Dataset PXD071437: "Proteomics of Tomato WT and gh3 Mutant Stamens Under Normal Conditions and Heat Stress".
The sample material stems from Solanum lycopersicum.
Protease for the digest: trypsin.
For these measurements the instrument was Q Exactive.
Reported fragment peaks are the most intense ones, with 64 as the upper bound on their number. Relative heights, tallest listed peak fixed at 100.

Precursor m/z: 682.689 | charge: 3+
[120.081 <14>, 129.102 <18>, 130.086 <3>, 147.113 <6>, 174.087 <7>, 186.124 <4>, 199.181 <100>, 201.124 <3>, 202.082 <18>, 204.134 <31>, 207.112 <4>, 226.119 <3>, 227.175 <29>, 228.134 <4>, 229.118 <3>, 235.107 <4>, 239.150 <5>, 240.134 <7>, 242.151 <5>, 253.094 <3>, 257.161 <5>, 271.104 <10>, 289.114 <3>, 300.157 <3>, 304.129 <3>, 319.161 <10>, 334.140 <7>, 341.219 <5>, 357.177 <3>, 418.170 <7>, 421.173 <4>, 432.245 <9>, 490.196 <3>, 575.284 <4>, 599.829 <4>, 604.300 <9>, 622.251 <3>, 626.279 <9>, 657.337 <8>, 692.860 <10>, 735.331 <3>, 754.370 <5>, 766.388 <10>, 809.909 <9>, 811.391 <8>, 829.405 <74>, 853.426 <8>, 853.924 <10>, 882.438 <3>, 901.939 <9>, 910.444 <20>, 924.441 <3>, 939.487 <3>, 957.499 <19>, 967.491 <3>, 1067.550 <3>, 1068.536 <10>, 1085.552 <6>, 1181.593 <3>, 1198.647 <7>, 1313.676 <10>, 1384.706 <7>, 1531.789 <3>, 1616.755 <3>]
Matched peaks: 147.113 (y1), 204.134 (y2), 319.161 (y3), 432.245 (y4), 604.300 (y6), 829.405 (y8), 957.499 (y9), 1085.552 (y10), 1198.647 (y11), 599.829 (y11++), 1313.676 (y12), 657.337 (y12++), 1384.706 (y13), 692.860 (y13++), 1531.789 (y14), 766.388 (y14++), 809.909 (y15++), 853.426 (y16++), 910.444 (y17++), 227.175 (b2), 341.219 (b3), 129.102 (y1-H2O), 130.086 (y1-NH3), 186.124 (y2-H2O), 811.391 (y8-H2O), 939.487 (y9-H2O), 1067.550 (y10-H2O), 1068.536 (y10-NH3), 901.939 (y17-NH3++), 199.181 (a2), 174.087 (internal NS-CO), 201.124 (internal DL-CO), 202.082 (internal NS), 207.112 (internal SF-CO), 226.119 (internal PQ), 228.134 (internal IN), 229.118 (internal DL), 235.107 (internal SF), 242.151 (internal LQ), 257.161 (internal QK), 271.104 (internal NSS-H2O), 289.114 (internal NSS), 300.157 (internal ADL), 334.140 (internal FAD), 357.177 (internal DLQ), 421.173 (internal SFAD), 626.279 (internal PQGDLD), 120.081 (F immonium), 853.924 (y16++ 13C)
Ranked matches:
1. LINSSFADLQKPQGDLDGK (prob. 0.99)
Modified residues: none | Chemical formula: C89H144N24O31 | Calculated monoisotopic mass: 2045.0429 Da | Intensity explained: 91% | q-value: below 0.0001 | Protein's organism: Solanum lycopersicum | Observed mass: 2045.045 Da